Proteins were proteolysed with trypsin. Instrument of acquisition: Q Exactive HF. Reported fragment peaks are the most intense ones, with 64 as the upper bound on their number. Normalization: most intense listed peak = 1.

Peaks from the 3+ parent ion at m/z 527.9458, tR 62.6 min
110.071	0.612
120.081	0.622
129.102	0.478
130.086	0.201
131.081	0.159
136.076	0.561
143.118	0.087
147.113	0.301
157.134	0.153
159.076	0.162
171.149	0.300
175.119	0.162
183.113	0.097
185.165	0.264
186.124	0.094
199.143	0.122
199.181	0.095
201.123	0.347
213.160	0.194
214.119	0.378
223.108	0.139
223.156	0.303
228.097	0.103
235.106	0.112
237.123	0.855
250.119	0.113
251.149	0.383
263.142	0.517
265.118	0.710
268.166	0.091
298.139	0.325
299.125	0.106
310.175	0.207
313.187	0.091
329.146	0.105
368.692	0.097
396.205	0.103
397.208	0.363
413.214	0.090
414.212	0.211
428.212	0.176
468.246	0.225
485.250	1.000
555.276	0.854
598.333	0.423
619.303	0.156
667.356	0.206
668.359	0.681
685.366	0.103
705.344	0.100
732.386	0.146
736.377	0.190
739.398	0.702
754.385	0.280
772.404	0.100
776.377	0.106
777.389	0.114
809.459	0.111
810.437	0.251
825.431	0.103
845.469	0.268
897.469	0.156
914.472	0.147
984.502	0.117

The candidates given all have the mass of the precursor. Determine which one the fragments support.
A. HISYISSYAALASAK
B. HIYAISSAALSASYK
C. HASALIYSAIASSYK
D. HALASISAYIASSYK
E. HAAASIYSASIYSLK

B; HIYAISSAALSASYK. Matched b and y fragment ions: 2 for A, 17 for B, 7 for C, 6 for D and 1 for E.

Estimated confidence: 99%
Fragment matches: 147.113: y1; 310.175: y2; 397.208: y3; 468.246: y4; 555.276: y5; 668.359: y6; 739.398: y7; 810.437: y8; 897.469: y9; 984.502: y10; 251.149: b2; 414.212: b3; 485.250: b4; 598.333: b5; 685.366: b6; 772.404: b7; 914.472: b9; 129.102: y1-H2O; 130.086: y1-NH3; 396.205: b3-H2O; 667.356: b6-H2O; 754.385: b7-H2O; 825.431: b8-H2O; 413.214: b8-H2O++; 223.156: a2; 131.081: int SA-CO; 159.076: int SA; 183.113: int IS-H2O; 201.123: int IS; 235.106: int YA; 110.071: imm. H; 136.076: imm. Y